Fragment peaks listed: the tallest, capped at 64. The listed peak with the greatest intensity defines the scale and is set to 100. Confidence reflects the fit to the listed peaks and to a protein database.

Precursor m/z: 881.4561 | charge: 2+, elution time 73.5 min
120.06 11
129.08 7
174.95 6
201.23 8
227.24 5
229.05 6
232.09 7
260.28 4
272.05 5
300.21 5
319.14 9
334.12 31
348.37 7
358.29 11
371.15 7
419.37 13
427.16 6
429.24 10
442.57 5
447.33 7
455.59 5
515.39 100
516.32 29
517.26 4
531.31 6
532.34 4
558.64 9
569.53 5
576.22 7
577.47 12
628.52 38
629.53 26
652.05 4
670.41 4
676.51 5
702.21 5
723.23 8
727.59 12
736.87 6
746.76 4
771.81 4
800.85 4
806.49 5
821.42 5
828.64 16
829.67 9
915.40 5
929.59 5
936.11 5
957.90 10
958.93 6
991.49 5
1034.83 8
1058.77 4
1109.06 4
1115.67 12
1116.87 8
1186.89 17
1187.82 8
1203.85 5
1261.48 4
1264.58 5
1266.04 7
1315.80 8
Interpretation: FADLEAGTETVLPVSGR
Chance of being right: 0.99
Explained intensity: 54% | Bonds covered: 10 of 16 | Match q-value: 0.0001 | Measured neutral mass: 1760.898 Da | Order not fixed by the main ion series: F1-D3, T8-E9, P13-V14, S15-R17
Annotation: y5 (515.39) | y6 (628.52) | b3 (334.12) | y5+i (516.32) | y12 (1186.89) | y8 (828.64) | a4 (419.37) | y7 (727.59) | y11 (1115.67) | b4-H2O (429.24) | y11²⁺ (558.64) | y8+i (829.67) | y3 (319.14) | y13 (1315.80) | b2-H2O (201.23) | y12+i (1187.82) | b4 (447.33) | a7 (676.51) | y10 (1058.77)

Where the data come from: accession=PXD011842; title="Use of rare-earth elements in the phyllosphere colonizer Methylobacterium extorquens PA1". The sample comes from Methylorubrum extorquens PA1. Experimental condition: strain: PA1; material: bacterial cells. Cleaved with trypsin. The peptide ions were fragmented by HCD; the mass spectrometer was Orbitrap Fusion. Expect fragment mass errors of up to 0.5 m/z.